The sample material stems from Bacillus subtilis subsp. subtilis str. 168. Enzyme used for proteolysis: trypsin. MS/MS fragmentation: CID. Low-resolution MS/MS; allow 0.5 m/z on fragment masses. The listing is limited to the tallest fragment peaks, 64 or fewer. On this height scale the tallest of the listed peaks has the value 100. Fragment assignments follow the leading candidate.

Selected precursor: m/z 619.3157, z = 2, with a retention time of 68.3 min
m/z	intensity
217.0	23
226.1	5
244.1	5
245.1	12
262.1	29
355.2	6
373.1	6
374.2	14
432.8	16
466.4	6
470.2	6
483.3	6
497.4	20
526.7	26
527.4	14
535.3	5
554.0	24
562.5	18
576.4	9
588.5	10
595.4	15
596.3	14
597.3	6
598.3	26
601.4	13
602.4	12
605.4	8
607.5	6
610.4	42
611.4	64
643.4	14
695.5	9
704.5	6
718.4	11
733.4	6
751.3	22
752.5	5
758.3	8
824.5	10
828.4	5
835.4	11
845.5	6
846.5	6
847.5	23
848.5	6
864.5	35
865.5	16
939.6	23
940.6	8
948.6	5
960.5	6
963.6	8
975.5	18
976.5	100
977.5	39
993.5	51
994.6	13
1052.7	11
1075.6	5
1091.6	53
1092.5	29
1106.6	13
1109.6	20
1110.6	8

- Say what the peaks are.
  y2 (262.1); y5 (595.4); y6 (751.3); y7 (864.5); y7++ (432.8); y8 (993.5); y8++ (497.4); y9 (1106.6); y9++ (554.0); b3 (374.2); b5 (643.4); b7 (847.5); b8 (976.5); b9 (1091.6); y2-H2O (244.1); y3-H2O (373.1); y6-H2O (733.4); y7-H2O (846.5); y8-H2O (975.5); b4-NH3 (470.2); a8 (948.6); b2 or y2-NH3 (245.1); prec-H2O++ (610.4); y6 iso1 (752.5); b7 iso1 (848.5); y7 iso1 (865.5); b8 iso1 (977.5); y8 iso1 (994.6); b9 iso1 (1092.5)

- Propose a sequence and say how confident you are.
  1. MLEIRGFEDK [very strong]

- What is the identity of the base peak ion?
  m/z 976.5, ion b8, the first 8 residues (MLEIRGFE), charge 1+.

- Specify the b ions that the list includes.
  b3, b5, b7, b8 and b9.